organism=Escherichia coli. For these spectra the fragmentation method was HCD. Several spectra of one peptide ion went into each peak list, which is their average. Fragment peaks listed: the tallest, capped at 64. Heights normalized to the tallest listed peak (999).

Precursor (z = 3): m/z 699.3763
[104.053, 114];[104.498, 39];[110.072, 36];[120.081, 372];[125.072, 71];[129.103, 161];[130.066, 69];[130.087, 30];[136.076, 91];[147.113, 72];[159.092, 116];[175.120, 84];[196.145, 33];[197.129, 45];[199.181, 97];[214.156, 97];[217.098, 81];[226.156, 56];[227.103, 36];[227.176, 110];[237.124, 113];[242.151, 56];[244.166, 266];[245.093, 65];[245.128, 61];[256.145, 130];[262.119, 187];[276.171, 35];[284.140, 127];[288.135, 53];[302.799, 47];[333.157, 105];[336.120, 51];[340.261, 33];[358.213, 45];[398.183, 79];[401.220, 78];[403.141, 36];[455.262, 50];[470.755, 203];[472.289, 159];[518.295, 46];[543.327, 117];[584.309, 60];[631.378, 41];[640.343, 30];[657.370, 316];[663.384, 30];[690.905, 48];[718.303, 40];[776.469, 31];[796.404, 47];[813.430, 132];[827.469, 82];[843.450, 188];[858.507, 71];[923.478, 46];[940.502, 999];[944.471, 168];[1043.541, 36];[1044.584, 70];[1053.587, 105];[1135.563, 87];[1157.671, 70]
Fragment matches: y_8 (940.502), y_6 (657.370), y_8(2+) (470.755), y_7 (843.450), b_9 (944.471), y_4 (472.289), b_8 (813.430), internal-PW-28 (256.145), internal-PW (284.140), y_5 (543.327), immonium W (159.092), immonium M (104.053), b_2 (227.176), y_9 (1053.587), a_2 (199.181), y_1 (175.120), internal-PWN (398.183), y_2-17 (245.128), y_4-17 (455.262), b_8-17 (796.404), y_8-17 (923.478), y_9-18(2+) (518.295), y_3-17 (358.213), internal-C(+57.02)GAN (403.141), b_10 (1043.541), b_3 (340.261), y_6-17 (640.343)
Best hit: LLLAC(+57.02)GANMVIPWNAPLSR
Match probability: 0.99
PTMs: carbamidomethylation on C5; Theoretical neutral mass: 2095.1071 Da; Explained intensity: 55%; From protein: Cyclic di-GMP binding protein BcsE (bcsE, P37657); Position in protein: 312-330